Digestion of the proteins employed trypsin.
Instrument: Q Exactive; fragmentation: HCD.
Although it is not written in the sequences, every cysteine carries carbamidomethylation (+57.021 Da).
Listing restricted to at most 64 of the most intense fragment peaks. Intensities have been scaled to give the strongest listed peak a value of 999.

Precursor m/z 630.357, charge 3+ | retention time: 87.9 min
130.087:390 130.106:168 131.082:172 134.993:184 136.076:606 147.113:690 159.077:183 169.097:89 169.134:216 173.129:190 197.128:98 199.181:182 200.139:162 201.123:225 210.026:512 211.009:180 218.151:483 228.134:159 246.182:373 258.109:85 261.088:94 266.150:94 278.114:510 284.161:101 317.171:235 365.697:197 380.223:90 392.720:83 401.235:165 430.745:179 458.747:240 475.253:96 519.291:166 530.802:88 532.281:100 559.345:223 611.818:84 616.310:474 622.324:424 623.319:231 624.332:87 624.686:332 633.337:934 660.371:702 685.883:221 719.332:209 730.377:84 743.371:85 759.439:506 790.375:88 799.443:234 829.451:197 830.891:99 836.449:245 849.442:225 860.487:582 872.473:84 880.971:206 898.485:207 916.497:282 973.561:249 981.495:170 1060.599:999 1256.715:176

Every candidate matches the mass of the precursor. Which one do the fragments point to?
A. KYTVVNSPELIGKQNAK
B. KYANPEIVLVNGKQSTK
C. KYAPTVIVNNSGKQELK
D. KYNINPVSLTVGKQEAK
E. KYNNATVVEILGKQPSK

The peptide is KYNINPVSLTVGKQEAK (D). A count of matched b and y ions gives 5 for A, 3 for B, 4 for C, 24 for D and 3 for E.

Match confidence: 0.99
Matched peaks: 130.087 -> y1-NH3, 136.076 -> immonium Y, 147.113 -> y1, 169.134 -> PV-CO internal, 197.128 -> PV internal, 200.139 -> y2-H2O, 201.123 -> y2-NH3, 218.151 -> y2, 228.134 -> NI internal, 258.109 -> QE internal, 266.150 -> PVS-H2O internal, 278.114 -> YN internal, 284.161 -> PVS internal, 317.171 -> b5 2+, 365.697 -> b6 2+, 380.223 -> y7 2+, 430.745 -> y8 2+, 458.747 -> b8 2+, 475.253 -> y4, 519.291 -> b4, 530.802 -> y10 2+, 616.310 -> b5-NH3, 624.686 -> prec-NH3 3+, 633.337 -> b5, 660.371 -> y6, 685.883 -> y13 2+, 730.377 -> b6, 759.439 -> y7, 799.443 -> y15 2+, 829.451 -> b7, 836.449 -> b15 2+, 860.487 -> y8, 872.473 -> y16-NH3 2+, 880.971 -> y16 2+, 898.485 -> b8-H2O, 916.497 -> b8, 973.561 -> y9, 1060.599 -> y10, 1256.715 -> y12